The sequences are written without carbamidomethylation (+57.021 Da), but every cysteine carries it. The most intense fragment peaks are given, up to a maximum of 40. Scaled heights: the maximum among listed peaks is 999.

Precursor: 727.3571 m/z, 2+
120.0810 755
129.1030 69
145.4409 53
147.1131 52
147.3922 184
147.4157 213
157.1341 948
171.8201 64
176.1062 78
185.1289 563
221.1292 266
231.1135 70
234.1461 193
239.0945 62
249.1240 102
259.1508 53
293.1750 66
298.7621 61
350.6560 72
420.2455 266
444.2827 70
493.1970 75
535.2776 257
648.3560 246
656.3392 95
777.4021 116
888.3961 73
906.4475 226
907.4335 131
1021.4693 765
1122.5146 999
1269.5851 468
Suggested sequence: AIFTDEELDSVSK
Conf.: 0.99
Molecular formula: C63H100N14O25
Precursor error: +0.9 ppm
Backbone bonds with an ion: 10 of 12
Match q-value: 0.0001
Order taken from the database: A1-I2, S10-V11
Peak annotations: 147.1131 [y(1)], 234.1461 [y(2)], 420.2455 [y(4)], 535.2776 [y(5)], 648.3560 [y(6)], 777.4021 [y(7)], 906.4475 [y(8)], 1021.4693 [y(9)], 1122.5146 [y(10)], 1269.5851 [y(11)], 185.1289 [b(2)], 129.1030 [y(1)-H2O], 157.1341 [a(2)], 221.1292 [internal FT-CO], 231.1135 [internal FT-H2O], 249.1240 [internal FT], 493.1970 [internal FTDE], 120.0810 [F immonium]

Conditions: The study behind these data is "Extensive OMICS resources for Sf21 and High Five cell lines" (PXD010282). Species in the dataset: Spodoptera frugiperda and Trichoplusia ni. Sample conditions: strain: High Five; material: cells; extract: tryptic peptides, high pH reversed-phase prefractionated; method: MaxQuant Andromeda peak list, HCD FTMS. Peptides were generated by digestion with trypsin. Note that fragments of known charge are reported as if singly charged.